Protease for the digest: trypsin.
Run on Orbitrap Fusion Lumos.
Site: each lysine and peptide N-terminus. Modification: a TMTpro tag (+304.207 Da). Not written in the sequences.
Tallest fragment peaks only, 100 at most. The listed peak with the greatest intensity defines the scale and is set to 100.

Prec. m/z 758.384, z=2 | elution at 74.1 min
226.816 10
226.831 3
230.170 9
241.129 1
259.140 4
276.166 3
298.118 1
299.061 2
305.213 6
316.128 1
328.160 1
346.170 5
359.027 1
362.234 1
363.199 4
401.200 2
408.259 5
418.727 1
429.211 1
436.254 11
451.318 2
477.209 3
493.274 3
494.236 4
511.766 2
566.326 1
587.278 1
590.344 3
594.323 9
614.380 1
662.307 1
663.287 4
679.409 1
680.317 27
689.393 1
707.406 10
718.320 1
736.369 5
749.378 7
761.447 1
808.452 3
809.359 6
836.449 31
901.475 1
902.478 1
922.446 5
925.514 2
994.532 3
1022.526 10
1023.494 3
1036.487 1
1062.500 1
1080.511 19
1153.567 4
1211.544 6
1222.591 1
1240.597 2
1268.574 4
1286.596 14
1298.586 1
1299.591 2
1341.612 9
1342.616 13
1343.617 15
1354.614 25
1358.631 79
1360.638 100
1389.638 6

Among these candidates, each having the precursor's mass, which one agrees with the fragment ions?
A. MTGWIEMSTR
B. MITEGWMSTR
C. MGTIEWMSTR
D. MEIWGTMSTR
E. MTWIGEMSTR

C
The number of matched b and y ions is 11 for A, 10 for B, 16 for C, 8 for D and 8 for E.

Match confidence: secure, 99%
Marked peaks: 836.449 b5+, 680.317 y5+, 1080.511 y9+, 436.254 b1+, 707.406 b4+, 1022.526 b6+, 594.323 b3+, 749.378 parent-H2O++, 809.359 y6+, 305.213 cleaved tag, 346.170 y3-NH3+, 408.259 a1+, 922.446 y7+, 1153.567 b7+, 663.287 y5-NH3+, 363.199 y3+, 259.140 y2-NH3+, 494.236 y4+, 1023.494 y8+, 994.532 a6+, 493.274 b2+, 477.209 y4-NH3+, 808.452 a5+, 276.166 y2+, 401.200 GTIE internal, 1240.597 b8+, 679.409 a4+, 566.326 a3+, 1222.591 b8-H2O+, 662.307 y5-H2O+, 689.393 b4-H2O+, 429.211 IEW internal, 1062.500 y9-H2O+